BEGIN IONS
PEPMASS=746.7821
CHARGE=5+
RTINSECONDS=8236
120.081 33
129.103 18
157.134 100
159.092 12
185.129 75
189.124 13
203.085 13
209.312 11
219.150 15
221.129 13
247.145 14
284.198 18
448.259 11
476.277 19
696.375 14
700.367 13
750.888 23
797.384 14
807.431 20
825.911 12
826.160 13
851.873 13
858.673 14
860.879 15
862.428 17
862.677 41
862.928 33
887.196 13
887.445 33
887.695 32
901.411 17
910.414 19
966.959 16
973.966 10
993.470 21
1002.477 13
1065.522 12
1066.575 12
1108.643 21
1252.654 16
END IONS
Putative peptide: ALVFVDNHDNQRGHGAGGASILTFWDARLYKMAV
Match probability: 0.90
Mods: none
Molecular formula: C167H253N49O47S
Calculated mass: 3728.8634 Da
Backbone bonds with an ion: 11 of 33
Observed mass: 3728.874 Da
Fragment annotation:
- imm. F, 120.081
- a2, 157.134
- imm. W, 159.092
- b2, 185.129
- y2, 189.124
- int(MA), 203.085
- int(VF-CO), 219.150
- int(VF), 247.145
- b3, 284.198
- y4, 448.259
- y8^2, 476.277
- y11^2, 700.367
- y12^2, 750.888
- y13^2, 807.431
- b20^2, 1002.477
- y9, 1066.575
- y10, 1252.654

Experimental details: Biological source: Homo sapiens. The sample: material: stimulated saliva; extract: LysC and trypsin digest; method: nano-LC C18 reversed phase, Q Exactive HF, top12 DDA HCD. Fragmentation by HCD.